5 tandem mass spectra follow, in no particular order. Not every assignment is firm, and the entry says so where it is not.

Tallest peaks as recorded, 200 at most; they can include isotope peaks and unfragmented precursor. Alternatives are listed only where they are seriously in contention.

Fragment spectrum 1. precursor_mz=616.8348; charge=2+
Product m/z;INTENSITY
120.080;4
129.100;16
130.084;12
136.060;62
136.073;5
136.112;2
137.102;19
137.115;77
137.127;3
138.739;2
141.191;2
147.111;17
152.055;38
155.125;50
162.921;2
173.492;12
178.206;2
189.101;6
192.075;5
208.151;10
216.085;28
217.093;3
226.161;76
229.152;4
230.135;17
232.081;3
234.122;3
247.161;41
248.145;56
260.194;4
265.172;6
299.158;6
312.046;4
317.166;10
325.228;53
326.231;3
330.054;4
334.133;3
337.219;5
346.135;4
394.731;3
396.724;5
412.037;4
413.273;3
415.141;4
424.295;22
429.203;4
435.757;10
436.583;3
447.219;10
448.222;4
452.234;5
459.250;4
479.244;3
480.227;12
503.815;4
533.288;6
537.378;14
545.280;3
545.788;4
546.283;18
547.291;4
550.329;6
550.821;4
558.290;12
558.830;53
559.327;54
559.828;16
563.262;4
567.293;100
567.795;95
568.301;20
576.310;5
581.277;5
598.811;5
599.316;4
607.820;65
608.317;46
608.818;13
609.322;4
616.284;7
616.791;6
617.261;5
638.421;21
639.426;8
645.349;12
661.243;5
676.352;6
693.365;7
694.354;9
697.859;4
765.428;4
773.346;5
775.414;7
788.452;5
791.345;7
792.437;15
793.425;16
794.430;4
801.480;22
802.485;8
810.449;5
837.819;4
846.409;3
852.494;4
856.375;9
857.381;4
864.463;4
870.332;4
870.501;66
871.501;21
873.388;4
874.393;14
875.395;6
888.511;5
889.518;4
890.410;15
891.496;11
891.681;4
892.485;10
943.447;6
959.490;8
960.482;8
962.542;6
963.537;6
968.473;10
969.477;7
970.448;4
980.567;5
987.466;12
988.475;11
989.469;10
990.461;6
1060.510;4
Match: QK(+8)S(ph)YTLVVAK(+8) (confident)
Share of listed intensity explained: 41%
Backbone bonds with an ion: 8 of 9
Organism: Homo sapiens
Measured neutral mass: 1231.655 Da
Assignments:
y1	155.13
y2	226.16
y3	325.23
y4	424.30
y5	537.38
y6	638.42
y7	801.48
y8	968.47
b2	265.17
y1-H2O	137.12
y2-H2O	208.15
y8-H3PO4	870.50
y8-H3PO4^2	435.76
y9-H3PO4^2	503.82
b2-H2O	247.16
b2-NH3	248.15
b3-NH3	415.14
b6-H2O	791.35
b7-H3PO4	810.45
b7-H2O	890.41
b9-H2O	1060.51
prec-H2O^2	607.82
internal TLVV	413.27
imm. Y	136.07
y3 isotope	326.23
prec-H2O^2 isotope	608.32
prec-H2O^2 2nd isotope	608.82
prec-H2O^2 3rd isotope	609.32
y6 isotope	639.43
y7 isotope	802.49
y8-H3PO4 isotope	871.50
y8 isotope	969.48

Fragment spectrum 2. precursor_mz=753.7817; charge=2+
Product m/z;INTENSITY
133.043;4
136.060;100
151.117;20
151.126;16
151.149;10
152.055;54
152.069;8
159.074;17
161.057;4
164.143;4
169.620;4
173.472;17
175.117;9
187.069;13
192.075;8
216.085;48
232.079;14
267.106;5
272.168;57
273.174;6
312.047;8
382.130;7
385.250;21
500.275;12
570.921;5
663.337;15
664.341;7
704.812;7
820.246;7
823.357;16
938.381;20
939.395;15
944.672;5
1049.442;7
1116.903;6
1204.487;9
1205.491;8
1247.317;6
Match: DASS(ph)QDC(cam)YDIPR (leaning); or DAS(ph)SQDC(cam)YDIPR (doubtful)
These differ only in where the modification sits.
Organism: Homo sapiens
Measured neutral mass: 1505.549 Da
Assignments under the best match:
y1	175.12
y2	272.17
y3	385.25
y4	500.28
y5	663.34
y6	823.36
y7	938.38
b2	187.07
a2	159.07
imm. C(cam)	133.04
y2 isotope	273.17
y5 isotope	664.34
y7 isotope	939.40

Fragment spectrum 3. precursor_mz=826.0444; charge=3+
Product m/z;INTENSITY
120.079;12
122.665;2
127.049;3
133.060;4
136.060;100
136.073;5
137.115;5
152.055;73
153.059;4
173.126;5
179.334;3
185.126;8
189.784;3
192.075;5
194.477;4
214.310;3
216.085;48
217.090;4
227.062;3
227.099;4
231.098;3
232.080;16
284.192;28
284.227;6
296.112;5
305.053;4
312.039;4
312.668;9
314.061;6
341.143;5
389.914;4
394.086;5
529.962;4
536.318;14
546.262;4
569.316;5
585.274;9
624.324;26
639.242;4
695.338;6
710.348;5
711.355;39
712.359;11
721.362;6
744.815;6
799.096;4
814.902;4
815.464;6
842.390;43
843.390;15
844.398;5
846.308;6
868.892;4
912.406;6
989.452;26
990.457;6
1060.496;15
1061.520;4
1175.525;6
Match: no confident match
Measured neutral mass: 2475.111 Da

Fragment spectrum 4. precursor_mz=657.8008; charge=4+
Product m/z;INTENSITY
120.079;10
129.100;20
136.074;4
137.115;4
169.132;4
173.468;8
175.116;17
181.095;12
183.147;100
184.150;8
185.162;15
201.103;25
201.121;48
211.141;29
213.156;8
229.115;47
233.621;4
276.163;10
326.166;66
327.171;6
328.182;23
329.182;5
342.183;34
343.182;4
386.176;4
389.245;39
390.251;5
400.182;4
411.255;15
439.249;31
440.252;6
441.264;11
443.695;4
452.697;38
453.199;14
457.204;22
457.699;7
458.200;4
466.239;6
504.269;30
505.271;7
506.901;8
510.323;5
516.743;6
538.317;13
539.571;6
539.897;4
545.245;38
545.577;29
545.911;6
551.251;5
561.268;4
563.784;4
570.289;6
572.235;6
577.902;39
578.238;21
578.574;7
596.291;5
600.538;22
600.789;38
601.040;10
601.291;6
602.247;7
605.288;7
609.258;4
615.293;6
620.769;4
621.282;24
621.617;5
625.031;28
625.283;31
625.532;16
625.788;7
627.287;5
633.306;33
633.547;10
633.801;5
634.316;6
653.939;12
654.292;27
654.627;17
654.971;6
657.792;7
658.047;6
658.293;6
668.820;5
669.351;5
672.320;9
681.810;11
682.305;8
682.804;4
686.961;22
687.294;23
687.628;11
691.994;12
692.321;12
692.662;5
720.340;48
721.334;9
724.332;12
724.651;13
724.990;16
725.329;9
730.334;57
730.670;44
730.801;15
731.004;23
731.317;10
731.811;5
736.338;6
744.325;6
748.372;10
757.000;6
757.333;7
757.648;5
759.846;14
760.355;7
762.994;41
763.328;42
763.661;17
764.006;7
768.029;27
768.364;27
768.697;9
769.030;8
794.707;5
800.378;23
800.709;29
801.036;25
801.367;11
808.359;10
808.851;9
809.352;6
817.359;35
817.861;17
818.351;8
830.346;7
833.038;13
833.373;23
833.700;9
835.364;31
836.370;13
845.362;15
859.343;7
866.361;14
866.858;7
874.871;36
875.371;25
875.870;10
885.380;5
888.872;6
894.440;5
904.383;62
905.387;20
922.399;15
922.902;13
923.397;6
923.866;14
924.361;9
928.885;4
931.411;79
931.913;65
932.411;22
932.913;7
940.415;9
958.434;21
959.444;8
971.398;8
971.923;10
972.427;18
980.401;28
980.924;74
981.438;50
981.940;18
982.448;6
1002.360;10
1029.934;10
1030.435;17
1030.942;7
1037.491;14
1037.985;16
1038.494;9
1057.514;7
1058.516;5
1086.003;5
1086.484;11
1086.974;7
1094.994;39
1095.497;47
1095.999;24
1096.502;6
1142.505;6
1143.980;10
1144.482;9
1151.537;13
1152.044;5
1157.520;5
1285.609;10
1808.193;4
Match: MPIDLVIDDREGGSKS(ph)DSEDITR (fairly confident); or MPIDLVIDDREGGS(ph)KSDSEDITR (doubtful)
These differ only in where the modification sits.
Share of listed intensity explained: 62%
Backbone bonds with an ion: 15 of 22
Organism: Homo sapiens
Measured neutral mass: 2627.174 Da
Assignments under the best match:
y1	175.12
y2	276.16
y3	389.25
y4	504.27
y5	633.31
y6	720.34
y7	835.36
y8	1002.36
y15^2	866.36
y15^3	577.90
y16^2	923.87
y17^2	980.40
y17^3	653.94
y18^2	1029.93
y18^3	686.96
y19^2	1086.48
y19^3	724.65
y20^2	1143.98
y20^3	762.99
y22^3	833.04
y22^4	625.03
b3	342.18
b4	457.20
b5	570.29
b6	669.35
y5-H2O	615.29
y7-H2O	817.36
y7-NH3	818.35
y8-H3PO4	904.38
y8-H3PO4^2	452.70
y9-H3PO4^2	516.74
y13-H3PO4^2	681.81
y14-H3PO4^2	759.85
y16-H3PO4^2	874.87
y17-H3PO4^2	931.41
y17-H2O^2	971.40
y19-H3PO4^2	1037.49
y20-H3PO4^2	1094.99
b12-H2O^2	668.82
b16-NH3^2	888.87
a2	201.10
prec^4	657.79
internal PI-CO	183.15
internal LV-CO	185.16
internal ID-CO	201.12
internal PI	211.14
internal LV	213.16
internal ID	229.12
internal PID	326.17
internal DLV	328.18
internal REGG	400.18
internal PIDL	439.25
internal IDLV	441.26
internal DREG	458.20
internal PIDLV	538.32
internal PI-CO isotope	184.15
internal PID isotope	327.17
internal DLV isotope	329.18
b3 isotope	343.18
y3 isotope	390.25
internal PIDL isotope	440.25
y8-H3PO4^2 isotope	453.20
y4 isotope	505.27
y15^3 isotope	578.24
y15^3 2nd isotope	578.57
y22^4 isotope	625.28
y22^4 2nd isotope	625.53
y22^4 3rd isotope	625.79
y5 isotope	634.32
prec^4 isotope	658.05
prec^4 2nd isotope	658.29
y13-H3PO4^2 isotope	682.31
y13-H3PO4^2 2nd isotope	682.80
y18^3 isotope	687.29
y18^3 2nd isotope	687.63
y6 isotope	721.33
y19^3 isotope	724.99
y19^3 2nd isotope	725.33
y14-H3PO4^2 isotope	760.36
y20^3 isotope	763.33
y20^3 2nd isotope	763.66
y20^3 3rd isotope	764.01
y22^3 isotope	833.37
y22^3 2nd isotope	833.70
y7 isotope	836.37
y15^2 isotope	866.86
y16-H3PO4^2 isotope	875.37
y16-H3PO4^2 2nd isotope	875.87
y8-H3PO4 isotope	905.39
y16^2 isotope	924.36
y17-H3PO4^2 isotope	931.91
y17-H3PO4^2 2nd isotope	932.41
y17-H3PO4^2 3rd isotope	932.91
y18^2 isotope	1030.44
y18^2 2nd isotope	1030.94
y19-H3PO4^2 isotope	1037.99
y19-H3PO4^2 2nd isotope	1038.49
y19^2 isotope	1086.97
y20-H3PO4^2 isotope	1095.50
y20-H3PO4^2 2nd isotope	1096.00
y20-H3PO4^2 3rd isotope	1096.50
y20^2 isotope	1144.48

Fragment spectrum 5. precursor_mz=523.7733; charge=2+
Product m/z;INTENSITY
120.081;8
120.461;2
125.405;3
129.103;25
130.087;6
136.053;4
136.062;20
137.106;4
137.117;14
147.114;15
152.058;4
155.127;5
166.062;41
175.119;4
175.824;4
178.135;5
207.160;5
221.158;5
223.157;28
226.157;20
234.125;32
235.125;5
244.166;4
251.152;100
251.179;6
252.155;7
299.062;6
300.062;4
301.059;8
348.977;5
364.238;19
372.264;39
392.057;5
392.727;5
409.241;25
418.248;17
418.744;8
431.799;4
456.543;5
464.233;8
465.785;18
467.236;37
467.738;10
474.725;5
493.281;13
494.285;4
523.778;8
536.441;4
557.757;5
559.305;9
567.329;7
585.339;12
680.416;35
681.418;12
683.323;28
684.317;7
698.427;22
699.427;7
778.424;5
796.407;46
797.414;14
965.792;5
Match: IHLGSS(ph)PKK (fairly confident); or IHLGS(ph)SPKK (doubtful)
These differ only in where the modification sits.
Share of listed intensity explained: 56%
Backbone bonds with an ion: 5 of 8
Organism: Homo sapiens
Measured neutral mass: 1045.532 Da
Assignments under the best match:
y1	147.11
y3	372.26
y6	683.32
y7	796.41
y8^2	467.24
b2	251.15
b3	364.24
y1-H2O	129.10
y1-NH3	130.09
y6-H3PO4	585.34
y7-H3PO4	698.43
y8-H3PO4^2	418.25
a2	223.16
prec^2	523.78
internal PK	226.16
b2 isotope	252.16
y8-H3PO4^2 isotope	418.74
y8^2 isotope	467.74
y6 isotope	684.32
y7-H3PO4 isotope	699.43
y7 isotope	797.41

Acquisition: organism=Homo sapiens. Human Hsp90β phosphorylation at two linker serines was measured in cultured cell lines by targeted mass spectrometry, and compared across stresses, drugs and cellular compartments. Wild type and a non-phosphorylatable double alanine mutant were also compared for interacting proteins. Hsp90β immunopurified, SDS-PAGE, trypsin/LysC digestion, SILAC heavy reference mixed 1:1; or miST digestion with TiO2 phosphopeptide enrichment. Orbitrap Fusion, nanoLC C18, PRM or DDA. Which instrument? Orbitrap Fusion.